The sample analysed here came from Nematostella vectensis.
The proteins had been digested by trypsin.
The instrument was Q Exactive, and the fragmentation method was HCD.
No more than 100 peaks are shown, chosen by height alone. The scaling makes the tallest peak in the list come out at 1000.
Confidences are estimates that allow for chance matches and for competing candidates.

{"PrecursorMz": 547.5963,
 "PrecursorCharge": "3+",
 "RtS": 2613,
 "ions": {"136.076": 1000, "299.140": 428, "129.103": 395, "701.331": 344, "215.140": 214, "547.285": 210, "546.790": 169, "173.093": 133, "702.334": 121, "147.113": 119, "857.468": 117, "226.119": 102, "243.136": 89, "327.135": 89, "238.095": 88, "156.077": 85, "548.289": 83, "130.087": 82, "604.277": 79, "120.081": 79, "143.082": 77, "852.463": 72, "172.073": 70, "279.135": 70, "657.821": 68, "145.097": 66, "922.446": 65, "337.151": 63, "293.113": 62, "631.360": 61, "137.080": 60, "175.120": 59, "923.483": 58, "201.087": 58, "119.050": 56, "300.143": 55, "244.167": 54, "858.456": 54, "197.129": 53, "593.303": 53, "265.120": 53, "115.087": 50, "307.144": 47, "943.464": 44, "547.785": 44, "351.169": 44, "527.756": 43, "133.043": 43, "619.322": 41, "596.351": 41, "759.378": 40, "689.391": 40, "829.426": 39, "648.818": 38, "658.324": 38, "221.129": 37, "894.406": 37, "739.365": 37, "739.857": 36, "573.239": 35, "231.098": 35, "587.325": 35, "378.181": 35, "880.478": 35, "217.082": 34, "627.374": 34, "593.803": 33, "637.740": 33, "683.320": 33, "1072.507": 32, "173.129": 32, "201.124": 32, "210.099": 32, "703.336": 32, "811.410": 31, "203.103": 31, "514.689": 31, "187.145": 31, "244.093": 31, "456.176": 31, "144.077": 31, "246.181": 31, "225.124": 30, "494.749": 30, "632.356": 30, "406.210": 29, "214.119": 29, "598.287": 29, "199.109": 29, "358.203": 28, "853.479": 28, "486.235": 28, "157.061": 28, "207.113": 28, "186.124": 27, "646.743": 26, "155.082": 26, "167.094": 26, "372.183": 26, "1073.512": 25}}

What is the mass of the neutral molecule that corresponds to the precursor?
Evaluating 3 × (m/z − 1.00728) gives 1639.767 Da.

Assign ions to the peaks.
129.103,y1-H2O
130.087,y1-NH3
133.043,C(cam) immonium
136.076,Y immonium
137.080,Y immonium 13C
147.113,y1
173.093,int EA-CO
201.087,int EA
215.140,int EI-CO
225.124,int EI-H2O
243.136,int EI
244.093,int EN
265.120,int YE-CO
293.113,int YE
299.140,a2
300.143,a2 13C
307.144,y2
327.135,b2
351.169,y6^2
378.181,y3
406.210,y7-H2O^2
456.176,b3
527.756,y9-H2O^2
593.303,y10^2
593.803,y10^2 13C
604.277,y5
648.818,y11-H2O^2
657.821,y11^2
658.324,y11^2 13C
683.320,y6-H2O
701.331,y6
702.334,y6 13C
703.336,y6 13C2
811.410,y7-H2O
829.426,y7
943.464,y8
1072.507,y9
1073.512,y9 13C

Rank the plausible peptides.
YYEIENKPPEAC[Carbamidomethyl]K, probability 0.99

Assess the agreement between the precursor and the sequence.
The error is +7.2 ppm relative to the theoretical m/z of 547.5923.

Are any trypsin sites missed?
The peptide contains none.